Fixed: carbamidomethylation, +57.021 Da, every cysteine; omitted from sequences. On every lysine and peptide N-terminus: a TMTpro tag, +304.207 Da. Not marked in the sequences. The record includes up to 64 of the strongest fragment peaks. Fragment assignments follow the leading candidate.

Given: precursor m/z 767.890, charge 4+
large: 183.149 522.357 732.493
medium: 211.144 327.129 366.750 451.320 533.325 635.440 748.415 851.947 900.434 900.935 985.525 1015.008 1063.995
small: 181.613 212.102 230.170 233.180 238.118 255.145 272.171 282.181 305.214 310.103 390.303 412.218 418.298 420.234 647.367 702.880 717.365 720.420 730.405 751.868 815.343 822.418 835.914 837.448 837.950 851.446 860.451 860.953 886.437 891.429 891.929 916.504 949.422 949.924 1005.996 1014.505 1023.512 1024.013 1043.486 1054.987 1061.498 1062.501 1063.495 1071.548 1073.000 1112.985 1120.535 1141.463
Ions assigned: 451.32 y1 | 522.36 y2 | 635.44 y3 | 732.49 y4 | 366.75 y4++ | 418.30 b1 | 533.33 b2 | 647.37 b3 | 748.42 b4 | 916.50 b6 | 717.37 b10++ | 949.42 b14++ | 730.41 b4-H2O | 985.53 b7-H3PO4 | 751.87 b11-H3PO4++ | 835.91 b13-H3PO4++ | 900.43 b14-H3PO4++ | 1063.50 b17-H3PO4++ | 390.30 a1 | 720.42 a4 | 1023.51 prec+++ | 183.15 internal-IP-CO | 211.14 internal-IP | 212.10 internal-PN | 282.18 internal-PIA | 327.13 internal-PND | 305.21 tag ion | 900.94 b14-H3PO4++ M+1 | 949.92 b14++ M+1 | 1064.00 b17-H3PO4++ M+1
Proposed sequence: LDNTPAS(+79.97)PPRS(+79.97)PAEPNDIPIAK
Probability: 99%
Modified residues: phosphorylation on S7 and phosphorylation on S11
Chemical formula: C116[13C]14H214N30[15N]4O46P2
Bond coverage: 11 of 21
Neutral mass: 3067.531 Da

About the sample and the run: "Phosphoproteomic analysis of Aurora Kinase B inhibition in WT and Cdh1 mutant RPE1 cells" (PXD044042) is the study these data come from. Material from Homo sapiens was analysed. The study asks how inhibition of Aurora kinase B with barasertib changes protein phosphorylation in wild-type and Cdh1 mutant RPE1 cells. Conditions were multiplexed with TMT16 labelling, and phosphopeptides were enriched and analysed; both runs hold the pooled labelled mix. The proteins underwent trypsin digestion. These are HCD spectra acquired on Orbitrap Eclipse.